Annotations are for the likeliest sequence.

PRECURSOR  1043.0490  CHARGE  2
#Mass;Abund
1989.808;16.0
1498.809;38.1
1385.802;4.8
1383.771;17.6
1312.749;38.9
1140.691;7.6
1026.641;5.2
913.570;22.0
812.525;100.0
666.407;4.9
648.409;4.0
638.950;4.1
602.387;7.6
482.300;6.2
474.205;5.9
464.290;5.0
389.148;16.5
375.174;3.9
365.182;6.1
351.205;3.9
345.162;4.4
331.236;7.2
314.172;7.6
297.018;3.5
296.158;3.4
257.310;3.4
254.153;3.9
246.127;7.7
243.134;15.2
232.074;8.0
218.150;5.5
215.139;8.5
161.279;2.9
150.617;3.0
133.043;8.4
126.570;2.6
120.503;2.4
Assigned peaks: 218.15 [y2 +AK] | 331.24 [y3 +L] | 602.39 [y6 +GTI] | 812.53 [y8 +PL] | 913.57 [y9 +T] | 1026.64 [y10 +L] | 1140.69 [y11 +N] | 1312.75 [y13 +GD] | 1383.77 [y14 +A] | 1498.81 [y15 +D] | 243.13 [b2 +EL] | 314.17 [b3 +A] | 474.21 [b4 +C[Carbamidomethyl]] | 296.16 [b3-18] | 215.14 [a2] | 232.07 [internal AC[Carbamidomethyl]] | 389.15 [internal C[Carbamidomethyl]LD] | 482.30 [internal PLGTI] | 133.04 [immonium C(cam)]
Sequences that fit:
  ELAC[Carbamidomethyl]LDAGDNLTPLGTILAK (prob. 99%)
PTMs: carbamidomethylation on C4 | Elemental formula: C90H153N23O31S | Theoretical neutral mass: 2084.0824 Da | Bonds covered: 13 of 19 | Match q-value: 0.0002 | Neutral mass: 2084.083 Da | Order not shown by the fragments: E1-L2, G8-D9, P13-L14, G15-I17, A19-K20

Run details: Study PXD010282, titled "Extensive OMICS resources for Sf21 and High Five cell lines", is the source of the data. Organisms in this study: Spodoptera frugiperda and Trichoplusia ni. Conditions of this sample: strain: High Five; material: cells; extract: tryptic peptides, high pH reversed-phase prefractionated; method: MaxQuant Andromeda peak list, HCD FTMS. The digesting enzyme was trypsin. Charge deconvolution was applied to those fragments whose charge was readable.